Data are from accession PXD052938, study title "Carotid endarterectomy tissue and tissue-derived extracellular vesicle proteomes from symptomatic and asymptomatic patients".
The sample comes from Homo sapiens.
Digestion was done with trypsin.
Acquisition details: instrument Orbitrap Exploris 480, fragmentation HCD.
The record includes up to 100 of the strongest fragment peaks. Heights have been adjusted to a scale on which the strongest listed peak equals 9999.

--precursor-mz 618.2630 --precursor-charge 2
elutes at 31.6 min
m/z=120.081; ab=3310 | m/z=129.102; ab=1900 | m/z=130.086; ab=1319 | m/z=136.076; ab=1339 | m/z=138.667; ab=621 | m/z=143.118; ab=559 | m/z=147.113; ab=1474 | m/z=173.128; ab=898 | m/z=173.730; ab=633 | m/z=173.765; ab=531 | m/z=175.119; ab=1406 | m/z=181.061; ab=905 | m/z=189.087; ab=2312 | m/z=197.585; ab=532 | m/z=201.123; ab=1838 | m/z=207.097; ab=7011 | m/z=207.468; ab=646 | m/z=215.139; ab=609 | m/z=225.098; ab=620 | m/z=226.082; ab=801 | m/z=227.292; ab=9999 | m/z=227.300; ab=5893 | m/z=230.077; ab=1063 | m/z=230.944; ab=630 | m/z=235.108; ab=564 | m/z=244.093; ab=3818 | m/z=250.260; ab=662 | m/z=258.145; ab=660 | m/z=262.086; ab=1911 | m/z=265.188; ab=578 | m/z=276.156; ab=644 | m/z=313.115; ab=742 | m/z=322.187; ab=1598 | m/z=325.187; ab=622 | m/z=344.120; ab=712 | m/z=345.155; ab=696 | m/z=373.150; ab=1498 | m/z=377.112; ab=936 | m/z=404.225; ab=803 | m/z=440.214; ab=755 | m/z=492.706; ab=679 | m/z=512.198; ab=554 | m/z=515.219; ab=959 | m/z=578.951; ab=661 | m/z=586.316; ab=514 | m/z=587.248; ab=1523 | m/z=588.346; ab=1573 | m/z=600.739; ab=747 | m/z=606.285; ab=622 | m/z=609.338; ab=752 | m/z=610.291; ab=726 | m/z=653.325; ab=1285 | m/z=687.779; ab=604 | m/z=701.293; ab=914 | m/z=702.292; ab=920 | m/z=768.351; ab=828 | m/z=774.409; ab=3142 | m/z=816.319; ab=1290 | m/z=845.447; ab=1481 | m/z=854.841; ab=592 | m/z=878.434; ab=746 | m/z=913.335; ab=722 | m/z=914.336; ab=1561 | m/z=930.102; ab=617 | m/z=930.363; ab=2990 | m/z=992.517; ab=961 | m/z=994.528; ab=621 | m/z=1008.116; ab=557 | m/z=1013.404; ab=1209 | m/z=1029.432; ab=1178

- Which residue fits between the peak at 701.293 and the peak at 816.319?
  Spacing 115.026 -> aspartate (D), residue mass 115.027.

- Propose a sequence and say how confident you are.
  NM(+15.99)DPLNDNVTS, probability 99%

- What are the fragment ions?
  y2-H2O (189.087); y2 (207.097); b2 (262.086); b3-CH4SO (313.115); internal PLN (325.187); internal NDN (344.120); b3 (377.112); internal DPLN (440.214); b5 (587.248); internal PLNDNV (653.325); b6 (701.293); b7 (816.319); b8-NH3 (913.335); b8 (930.363); b9 (1029.432)